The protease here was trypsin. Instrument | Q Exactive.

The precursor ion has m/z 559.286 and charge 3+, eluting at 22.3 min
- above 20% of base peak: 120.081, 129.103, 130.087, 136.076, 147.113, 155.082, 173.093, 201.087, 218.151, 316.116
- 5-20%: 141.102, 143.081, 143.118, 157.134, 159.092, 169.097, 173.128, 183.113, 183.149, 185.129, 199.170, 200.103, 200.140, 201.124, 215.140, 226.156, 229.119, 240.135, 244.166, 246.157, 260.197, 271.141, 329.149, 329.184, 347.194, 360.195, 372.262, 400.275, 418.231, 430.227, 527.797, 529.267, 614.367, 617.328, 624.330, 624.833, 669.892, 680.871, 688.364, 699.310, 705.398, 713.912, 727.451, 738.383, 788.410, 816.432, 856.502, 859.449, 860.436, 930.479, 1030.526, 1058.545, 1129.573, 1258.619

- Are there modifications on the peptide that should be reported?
  None.

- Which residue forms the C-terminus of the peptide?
  The residue is lysine (K).

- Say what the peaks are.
  y1 147.113
y2 218.151
y3 347.194
y4 418.231
y6 617.328
y7 688.364
y12++ 624.330
y13++ 680.871
y14++ 738.383
b2 201.087
b3 316.116
b8 860.436
b12 1258.619
y1-H2O 129.103
y1-NH3 130.087
y2-H2O 200.140
y2-NH3 201.124
y3-H2O 329.184
y5-NH3 529.267
a2 173.093
int. AA 143.081
int. QA 200.103
int. DL 229.119
int. QAA 271.141
int. QAE 329.149
Imm-F 120.081
y12++ iso1 624.833

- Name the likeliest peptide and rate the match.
  AEDLGRAFQAAQAEAK (confident, 99%)

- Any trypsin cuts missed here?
  1 altogether: after R6.